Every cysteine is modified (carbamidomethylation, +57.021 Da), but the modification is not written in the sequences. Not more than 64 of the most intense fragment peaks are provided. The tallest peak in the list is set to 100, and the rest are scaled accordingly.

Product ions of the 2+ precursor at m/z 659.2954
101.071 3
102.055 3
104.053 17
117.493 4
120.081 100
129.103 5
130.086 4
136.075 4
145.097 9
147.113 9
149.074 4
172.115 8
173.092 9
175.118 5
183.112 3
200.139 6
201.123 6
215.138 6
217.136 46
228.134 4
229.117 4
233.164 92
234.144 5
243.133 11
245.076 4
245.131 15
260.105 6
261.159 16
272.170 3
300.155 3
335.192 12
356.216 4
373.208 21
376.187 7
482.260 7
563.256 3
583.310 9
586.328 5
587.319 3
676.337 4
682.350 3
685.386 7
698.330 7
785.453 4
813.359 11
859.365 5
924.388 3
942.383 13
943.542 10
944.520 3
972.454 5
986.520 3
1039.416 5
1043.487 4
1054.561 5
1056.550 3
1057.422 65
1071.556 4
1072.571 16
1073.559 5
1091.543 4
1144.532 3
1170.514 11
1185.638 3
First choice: FLDEDDTFTSK
Assignment confidence: very high, 99%
Runners-up: none found
Mods: none
Elemental formula: C58H84N12O23
Monoisotopic mass: 1316.5772 Da
Mass error: -0.7 ppm
Bonds covered: 10 of 10
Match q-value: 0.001
Protein's organism: Marchantia polymorpha
Neutral mass: 1316.576 Da
Peptide ends: one end was not made by the enzyme
Ion assignments: 102.06 imm E | 120.08 imm F | 129.10 y(1)-H2O | 130.09 y(1)-NH3 | 147.11 y(1) | 201.12 int(LD-CO) | 229.12 int(LD) | 233.16 a(2) | 234.14 y(2) | 245.08 int(DE) | 261.16 b(2) | 335.19 y(3) | 376.19 b(3) | 482.26 y(4) | 583.31 y(5) | 698.33 y(6) | 813.36 y(7) | 924.39 y(8)-H2O | 1039.42 y(9)-H2O | 1057.42 y(9) | 1170.51 y(10)

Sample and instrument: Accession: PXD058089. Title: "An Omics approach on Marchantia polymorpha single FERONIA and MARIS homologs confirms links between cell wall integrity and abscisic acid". The sample was sourced from Marchantia polymorpha. Sample conditions: run type: fraction series; material: thallus with rhizoids; pooled conditions: Tak-1, Tak-2, Mpfer-1, Mpmri-1; extract: strong cation exchange fractionation; fraction: SCX fraction 5. Cleaved with trypsin. Mass spectrometer Q Exactive Plus, fragmentation HCD.